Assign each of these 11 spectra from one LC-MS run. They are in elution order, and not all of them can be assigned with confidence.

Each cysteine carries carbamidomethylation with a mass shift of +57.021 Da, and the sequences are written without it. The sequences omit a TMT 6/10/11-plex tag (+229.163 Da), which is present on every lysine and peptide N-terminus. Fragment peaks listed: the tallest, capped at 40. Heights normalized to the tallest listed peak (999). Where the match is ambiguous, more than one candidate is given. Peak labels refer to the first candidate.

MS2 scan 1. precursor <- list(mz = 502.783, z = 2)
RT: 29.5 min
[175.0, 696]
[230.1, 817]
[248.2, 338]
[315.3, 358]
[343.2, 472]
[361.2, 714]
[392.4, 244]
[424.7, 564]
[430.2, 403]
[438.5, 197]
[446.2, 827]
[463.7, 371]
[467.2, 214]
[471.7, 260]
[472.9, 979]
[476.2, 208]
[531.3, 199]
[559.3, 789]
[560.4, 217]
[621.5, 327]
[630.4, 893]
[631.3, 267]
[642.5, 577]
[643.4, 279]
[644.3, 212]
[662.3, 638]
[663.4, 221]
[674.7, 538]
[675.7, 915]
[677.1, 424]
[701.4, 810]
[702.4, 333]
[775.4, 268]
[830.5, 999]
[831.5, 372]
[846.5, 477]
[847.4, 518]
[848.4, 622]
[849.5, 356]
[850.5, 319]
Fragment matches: 175.0 y1 | 315.3 a1 | 343.2 b1 | 430.2 b2 | 446.2 y4 | 531.3 a3 | 559.3 b3 | 560.4 b3 iso1 | 630.4 b4 | 631.3 b4 iso1 | 662.3 y6 | 663.4 y6 iso1 | 701.4 b5 | 702.4 b5 iso1 | 830.5 b6 | 831.5 b6 iso1
Candidate sequences:
  ISEAAER (75%)
  LSEAAER (5%)
Leucine and isoleucine cannot be told apart here.

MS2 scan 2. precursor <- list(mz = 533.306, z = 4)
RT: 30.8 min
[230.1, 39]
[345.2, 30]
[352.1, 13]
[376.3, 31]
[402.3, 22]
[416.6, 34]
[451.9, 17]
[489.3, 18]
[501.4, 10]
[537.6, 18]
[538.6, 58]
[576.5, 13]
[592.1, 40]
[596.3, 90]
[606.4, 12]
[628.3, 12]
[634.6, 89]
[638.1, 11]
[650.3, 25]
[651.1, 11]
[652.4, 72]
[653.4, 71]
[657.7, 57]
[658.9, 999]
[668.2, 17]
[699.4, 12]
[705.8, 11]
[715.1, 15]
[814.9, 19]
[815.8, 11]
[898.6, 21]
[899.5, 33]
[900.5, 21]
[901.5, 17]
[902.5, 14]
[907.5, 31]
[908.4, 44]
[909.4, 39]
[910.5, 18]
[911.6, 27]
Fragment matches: 345.2 b1 | 376.3 y1 | 596.3 y9+++ | 650.3 y7++
Candidate sequences:
  DKEAGDKCYK (90%)
Formula: C82[13C]16H160N18[15N]4O27S
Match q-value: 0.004
Residues the ladder does not order: K2-E3, A4-Y9

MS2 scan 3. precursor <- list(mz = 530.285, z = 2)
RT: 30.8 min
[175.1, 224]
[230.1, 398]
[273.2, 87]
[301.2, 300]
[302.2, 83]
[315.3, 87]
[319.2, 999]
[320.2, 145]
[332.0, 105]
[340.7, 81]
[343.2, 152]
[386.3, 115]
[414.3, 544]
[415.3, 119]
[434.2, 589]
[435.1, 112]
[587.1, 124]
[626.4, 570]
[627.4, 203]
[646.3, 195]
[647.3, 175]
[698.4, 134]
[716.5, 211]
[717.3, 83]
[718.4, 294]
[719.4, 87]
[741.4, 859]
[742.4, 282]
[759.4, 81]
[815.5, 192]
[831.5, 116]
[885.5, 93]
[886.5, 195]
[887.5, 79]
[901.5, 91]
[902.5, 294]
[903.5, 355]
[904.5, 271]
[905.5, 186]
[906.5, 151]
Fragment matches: 175.1 y1 | 273.2 a1 | 301.2 b1 | 319.2 y3 | 386.3 a2 | 414.3 b2 | 415.3 b2 iso1 | 434.2 y4 | 435.1 y4 iso1 | 626.4 b4 | 627.4 b4 iso1 | 646.3 y6 | 741.4 b5 | 742.4 b5 iso1 | 759.4 y7 | 885.5 b7
Candidate sequences:
  ALPDDSGR (80%)

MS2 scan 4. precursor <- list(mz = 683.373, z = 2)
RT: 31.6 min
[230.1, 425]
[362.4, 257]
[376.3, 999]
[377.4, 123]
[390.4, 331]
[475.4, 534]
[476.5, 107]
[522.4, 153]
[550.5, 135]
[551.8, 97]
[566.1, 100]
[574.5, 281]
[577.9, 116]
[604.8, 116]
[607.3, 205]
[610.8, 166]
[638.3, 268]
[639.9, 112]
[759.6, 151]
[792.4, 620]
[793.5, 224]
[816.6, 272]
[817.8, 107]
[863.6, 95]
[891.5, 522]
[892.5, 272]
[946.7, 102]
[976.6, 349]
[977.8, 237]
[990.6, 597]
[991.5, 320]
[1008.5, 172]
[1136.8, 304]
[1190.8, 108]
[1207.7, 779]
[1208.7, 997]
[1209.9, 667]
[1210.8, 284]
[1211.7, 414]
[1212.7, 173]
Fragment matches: nothing assigned
Candidate sequences: unidentified

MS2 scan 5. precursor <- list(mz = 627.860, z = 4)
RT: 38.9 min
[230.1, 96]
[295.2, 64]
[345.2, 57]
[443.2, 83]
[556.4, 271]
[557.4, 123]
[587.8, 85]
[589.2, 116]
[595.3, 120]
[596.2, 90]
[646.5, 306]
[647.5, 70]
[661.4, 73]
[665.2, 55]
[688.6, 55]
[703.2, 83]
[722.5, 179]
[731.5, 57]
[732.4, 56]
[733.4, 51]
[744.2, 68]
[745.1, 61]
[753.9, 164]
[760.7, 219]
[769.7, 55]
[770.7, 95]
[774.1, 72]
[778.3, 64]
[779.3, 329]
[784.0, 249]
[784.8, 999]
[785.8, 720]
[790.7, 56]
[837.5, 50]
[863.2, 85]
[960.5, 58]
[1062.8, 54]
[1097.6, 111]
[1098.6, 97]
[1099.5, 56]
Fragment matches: 295.2 y3++ | 345.2 b1 | 589.2 b8++ or y3 | 646.5 b9++ | 661.4 b5 | 688.6 y16+++ | 703.2 b10++ | 722.5 y17+++ | 960.5 b15++
Candidate sequences:
  DTASGASKDITITAEKGR (70%)

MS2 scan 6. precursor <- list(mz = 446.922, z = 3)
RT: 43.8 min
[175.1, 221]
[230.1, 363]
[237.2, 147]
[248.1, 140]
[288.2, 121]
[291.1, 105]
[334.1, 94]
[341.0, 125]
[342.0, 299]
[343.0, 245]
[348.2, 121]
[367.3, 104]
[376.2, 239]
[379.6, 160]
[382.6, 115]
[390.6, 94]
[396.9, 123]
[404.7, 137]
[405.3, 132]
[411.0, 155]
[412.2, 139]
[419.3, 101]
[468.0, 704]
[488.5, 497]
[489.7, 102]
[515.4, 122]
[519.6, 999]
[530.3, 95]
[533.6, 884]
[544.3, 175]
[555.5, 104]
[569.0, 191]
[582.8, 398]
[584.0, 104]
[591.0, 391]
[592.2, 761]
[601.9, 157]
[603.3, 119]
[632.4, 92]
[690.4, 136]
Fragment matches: 175.1 y1 | 405.3 y3 | 411.0 b5++ | 468.0 b6++ | 519.6 y4 | 533.6 b7++ | 582.8 b8++ | 632.4 y5
Candidate sequences:
  SRFSLNMVR (85%)
Formula: C55[13C]4H100N17[15N]O15S
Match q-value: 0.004
Residues the ladder does not order: S1-S4

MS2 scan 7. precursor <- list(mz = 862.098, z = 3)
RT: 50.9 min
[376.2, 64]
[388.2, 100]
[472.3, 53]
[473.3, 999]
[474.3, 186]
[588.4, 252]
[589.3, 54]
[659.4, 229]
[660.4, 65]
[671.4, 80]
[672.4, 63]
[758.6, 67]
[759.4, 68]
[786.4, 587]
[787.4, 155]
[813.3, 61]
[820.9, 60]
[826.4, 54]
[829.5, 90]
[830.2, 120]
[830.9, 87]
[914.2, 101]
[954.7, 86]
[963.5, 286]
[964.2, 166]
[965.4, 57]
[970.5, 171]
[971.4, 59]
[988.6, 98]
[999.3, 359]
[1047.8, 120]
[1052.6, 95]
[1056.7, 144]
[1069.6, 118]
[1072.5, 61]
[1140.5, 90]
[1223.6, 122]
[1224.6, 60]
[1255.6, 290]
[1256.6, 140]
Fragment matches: 376.2 y1 | 388.2 b2 | 473.3 y2 | 474.3 y2 iso1 | 588.4 y3 | 589.3 y3 iso1 | 659.4 y4 | 660.4 y4 iso1 | 671.4 b4 | 786.4 b5 | 787.4 b5 iso1 | 829.5 a6 | 914.2 b15++ | 954.7 b16-H2O++ or b7 | 963.5 b16++ | 999.3 b17++ | 1056.7 b18++ | 1140.5 y19-H2O++ | 1223.6 b10 | 1224.6 b10 iso1
Candidate sequences:
  GTPWDAPPTASEEEEVADPK (99%)
Formula: C108[13C]8H176N24[15N]2O40
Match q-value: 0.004
Residues the ladder does not order: G1-T2, P3-W4, A6-A10, S11-E15

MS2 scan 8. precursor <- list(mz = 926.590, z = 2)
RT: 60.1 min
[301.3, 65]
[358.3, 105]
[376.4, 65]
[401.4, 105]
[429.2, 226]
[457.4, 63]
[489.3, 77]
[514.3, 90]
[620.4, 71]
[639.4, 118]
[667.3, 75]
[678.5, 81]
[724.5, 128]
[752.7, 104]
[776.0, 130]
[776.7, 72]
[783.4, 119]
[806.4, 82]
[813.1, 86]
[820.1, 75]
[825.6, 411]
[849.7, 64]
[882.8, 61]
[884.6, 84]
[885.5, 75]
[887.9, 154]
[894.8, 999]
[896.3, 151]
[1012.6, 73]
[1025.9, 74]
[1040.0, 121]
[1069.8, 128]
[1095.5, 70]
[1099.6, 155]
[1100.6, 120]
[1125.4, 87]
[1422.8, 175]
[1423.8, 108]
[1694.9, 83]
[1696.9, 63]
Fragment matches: nothing assigned
Candidate sequences: no peptide assigned

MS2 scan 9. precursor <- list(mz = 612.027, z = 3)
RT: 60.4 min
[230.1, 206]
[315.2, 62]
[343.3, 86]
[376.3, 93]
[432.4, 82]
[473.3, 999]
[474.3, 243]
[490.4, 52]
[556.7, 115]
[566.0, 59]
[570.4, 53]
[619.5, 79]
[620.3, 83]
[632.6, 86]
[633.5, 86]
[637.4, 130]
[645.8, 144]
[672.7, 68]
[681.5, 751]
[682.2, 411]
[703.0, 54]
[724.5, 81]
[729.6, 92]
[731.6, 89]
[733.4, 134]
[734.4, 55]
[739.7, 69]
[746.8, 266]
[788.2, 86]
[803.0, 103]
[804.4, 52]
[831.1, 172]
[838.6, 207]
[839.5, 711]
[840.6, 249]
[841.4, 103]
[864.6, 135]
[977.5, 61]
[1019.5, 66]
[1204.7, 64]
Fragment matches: 315.2 a1 | 343.3 b1 | 376.3 y1 | 473.3 y2 | 474.3 y2 iso1 | 490.4 b2 | 570.4 y3-H2O | 619.5 b3 | 681.5 b9++ | 733.4 b4 | 734.4 b4 iso1 | 746.8 y10++ | 839.5 y5-H2O | 840.6 y5-H2O iso1 | 864.6 b5 | 977.5 b6
Candidate sequences:
  IFENMLLRDPK (98%)
Formula: C78[13C]8H142N18[15N]2O21S
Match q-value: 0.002
Residues the ladder does not order: L7-D9

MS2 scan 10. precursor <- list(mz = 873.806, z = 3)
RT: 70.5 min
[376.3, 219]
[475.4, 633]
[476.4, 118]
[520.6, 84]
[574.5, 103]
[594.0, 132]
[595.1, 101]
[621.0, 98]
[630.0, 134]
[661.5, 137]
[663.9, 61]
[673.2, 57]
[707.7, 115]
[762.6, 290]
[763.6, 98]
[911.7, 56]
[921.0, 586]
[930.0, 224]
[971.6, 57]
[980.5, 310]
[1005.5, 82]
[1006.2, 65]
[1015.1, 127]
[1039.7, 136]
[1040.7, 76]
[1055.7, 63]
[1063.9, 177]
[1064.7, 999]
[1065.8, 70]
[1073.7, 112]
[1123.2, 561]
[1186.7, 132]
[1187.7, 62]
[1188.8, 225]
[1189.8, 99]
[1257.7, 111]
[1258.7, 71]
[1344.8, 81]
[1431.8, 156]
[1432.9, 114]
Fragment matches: 376.3 y1 | 475.4 y2 | 476.4 y2 iso1 | 520.6 b8++ | 574.5 y3 | 594.0 b9++ | 661.5 y4 | 663.9 b11-H2O++ | 707.7 b12-H2O++ | 762.6 y5 | 763.6 y5 iso1 | 1039.7 b8 | 1040.7 b8 iso1 | 1186.7 b9 | 1187.7 b9 iso1 | 1188.8 y9 | 1189.8 y9 iso1 | 1257.7 b10 | 1258.7 b10 iso1 | 1344.8 b11 or y11-H2O | 1431.8 b12 | 1432.9 b12 iso1
Candidate sequences:
  FGSFSGNLFASSPDTITSVVK (99%)
Formula: C114[13C]8H189N25[15N]2O36
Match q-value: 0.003
Residues the ladder does not order: F1-L8, P13-I16

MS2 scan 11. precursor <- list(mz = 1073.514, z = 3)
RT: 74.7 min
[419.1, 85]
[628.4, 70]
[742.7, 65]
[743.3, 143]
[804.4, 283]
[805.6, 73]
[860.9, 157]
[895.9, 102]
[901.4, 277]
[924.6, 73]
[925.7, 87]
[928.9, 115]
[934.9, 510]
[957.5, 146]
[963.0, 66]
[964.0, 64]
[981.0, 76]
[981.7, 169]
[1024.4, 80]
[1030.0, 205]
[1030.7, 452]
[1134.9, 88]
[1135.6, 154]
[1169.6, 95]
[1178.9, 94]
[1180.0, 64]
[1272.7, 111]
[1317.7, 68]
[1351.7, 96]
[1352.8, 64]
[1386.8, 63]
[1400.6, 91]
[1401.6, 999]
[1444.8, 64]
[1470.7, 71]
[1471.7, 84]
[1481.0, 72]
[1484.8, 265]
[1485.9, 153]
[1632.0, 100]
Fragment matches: 419.1 y4 | 804.4 b6 | 805.6 b6 iso1 | 901.4 b7 | 1134.9 b19++ | 1169.6 b20-H2O++ | 1178.9 b20++ | 1272.7 b11 | 1400.6 b24++ | 1470.7 b26-H2O++ | 1484.8 b13 | 1485.9 b13 iso1 | 1632.0 b14
Candidate sequences:
  AMGSDIPANSVLVFTM[+15.9949]EM[+15.9949]LSCQGVSAEL (60%)

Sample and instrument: Derived from Pelagomonas calceolata. Cell pellets lysed, proteins reduced, alkylated, trypsin digested, C18 desalted, TMT10plex labelled with pooled reference channels, five sets fractionated by high-pH C18 and analysed on an LTQ Orbitrap Velos. The sample was digested using trypsin. Peptides were fragmented with CID and the spectra were recorded on LTQ Orbitrap Velos. Fragment tolerance: 0.5 m/z.